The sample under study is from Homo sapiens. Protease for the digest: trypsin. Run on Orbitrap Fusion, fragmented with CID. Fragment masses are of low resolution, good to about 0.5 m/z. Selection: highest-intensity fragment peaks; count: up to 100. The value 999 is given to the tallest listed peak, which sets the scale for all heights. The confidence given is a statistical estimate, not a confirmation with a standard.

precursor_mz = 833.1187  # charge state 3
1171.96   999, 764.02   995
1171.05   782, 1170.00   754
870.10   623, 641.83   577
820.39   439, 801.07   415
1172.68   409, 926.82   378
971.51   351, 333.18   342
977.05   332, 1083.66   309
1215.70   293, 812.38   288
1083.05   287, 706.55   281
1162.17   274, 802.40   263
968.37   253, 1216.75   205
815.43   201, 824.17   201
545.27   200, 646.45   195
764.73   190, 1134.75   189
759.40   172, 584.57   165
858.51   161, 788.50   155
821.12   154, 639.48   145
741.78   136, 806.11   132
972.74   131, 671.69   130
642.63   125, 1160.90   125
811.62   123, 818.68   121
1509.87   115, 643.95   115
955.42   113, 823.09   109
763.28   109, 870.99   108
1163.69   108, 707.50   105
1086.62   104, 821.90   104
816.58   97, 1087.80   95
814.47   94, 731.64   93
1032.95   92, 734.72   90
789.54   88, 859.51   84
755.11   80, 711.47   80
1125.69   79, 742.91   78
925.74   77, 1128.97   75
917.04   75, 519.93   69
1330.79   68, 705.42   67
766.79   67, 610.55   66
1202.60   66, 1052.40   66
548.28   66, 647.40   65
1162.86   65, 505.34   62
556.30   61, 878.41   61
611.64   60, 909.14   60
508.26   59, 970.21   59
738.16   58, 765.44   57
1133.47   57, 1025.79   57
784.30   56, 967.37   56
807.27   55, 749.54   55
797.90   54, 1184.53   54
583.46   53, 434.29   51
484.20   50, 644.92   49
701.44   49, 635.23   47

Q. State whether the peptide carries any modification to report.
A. Yes. Reportable: a TMTpro tag on the N-terminus and a TMTpro tag on K3.

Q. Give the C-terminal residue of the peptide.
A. The residue is arginine (R).

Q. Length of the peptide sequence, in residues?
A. 17 residues long.

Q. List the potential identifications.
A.
#1 [TMTpro]-ETK[TMTpro]AEDEDIVLTPDGTR (high)

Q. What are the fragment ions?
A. 333.18 y3 | 545.27 y5 | 646.45 y6 | 759.40 y7 | 858.51 y8 | 971.51 y9 | 1086.62 y10 | 1215.70 y11 | 1330.79 y12 | 1032.95 y16++ | 434.29 b1 | 519.93 b4++ | 584.57 b5++ | 641.83 b6++ | 706.55 b7++ | 764.02 b8++ | 820.39 b9++ | 870.10 b10++ | 926.82 b11++ | 977.05 b12++ | 1025.79 b13++ | 1083.05 b14++ | 1162.17 b16++ | 755.11 b8-H2O++ | 811.62 b9-H2O++ | 647.40 y6 iso1 | 859.51 y8 iso1 | 1216.75 y11 iso1

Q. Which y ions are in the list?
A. y3, y5, y6, y7, y8, y9, y10, y11, y12 and y16.

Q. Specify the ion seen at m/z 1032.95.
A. m/z 1032.95: y16++, the last 16 residues (TKAEDEDIVLTPDGTR), charge 2+.

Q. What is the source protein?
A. Partitioning defective 3 homolog (PARD3, Q8TEW0), residues 568 to 584.

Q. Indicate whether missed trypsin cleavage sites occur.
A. It contains 1, located after K3.